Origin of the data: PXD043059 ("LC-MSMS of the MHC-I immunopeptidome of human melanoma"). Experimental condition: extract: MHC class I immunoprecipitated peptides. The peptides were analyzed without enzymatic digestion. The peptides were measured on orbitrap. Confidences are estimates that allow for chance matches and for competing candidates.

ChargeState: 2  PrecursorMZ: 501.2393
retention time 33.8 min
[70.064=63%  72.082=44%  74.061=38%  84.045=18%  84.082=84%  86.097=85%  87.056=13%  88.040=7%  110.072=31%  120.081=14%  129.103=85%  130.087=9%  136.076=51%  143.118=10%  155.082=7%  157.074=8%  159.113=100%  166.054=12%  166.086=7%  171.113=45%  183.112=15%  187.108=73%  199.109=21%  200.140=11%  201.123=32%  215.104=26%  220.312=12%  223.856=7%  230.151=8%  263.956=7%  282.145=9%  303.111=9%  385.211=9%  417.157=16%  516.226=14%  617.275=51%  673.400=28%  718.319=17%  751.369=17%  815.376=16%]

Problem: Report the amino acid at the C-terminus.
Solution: Methionine, written M.

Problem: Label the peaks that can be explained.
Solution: 166.054 y1, 303.111 y2, 417.157 y4, 516.226 y5, 617.275 y6, 718.319 y7, 815.376 y8, 187.108 b2, 385.211 b4, 159.113 a2, 171.113 int(PT-CO), 183.112 int(TV-H2O), 199.109 int(PT), 201.123 int(TV), 70.064 immonium P, 72.082 immonium V, 74.061 immonium T, 110.072 immonium H

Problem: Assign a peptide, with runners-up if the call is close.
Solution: SVPTTVGGHM(+15.99)
Posterior probability: 99%
Competing matches: none found

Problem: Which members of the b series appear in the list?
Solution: b2 and b4.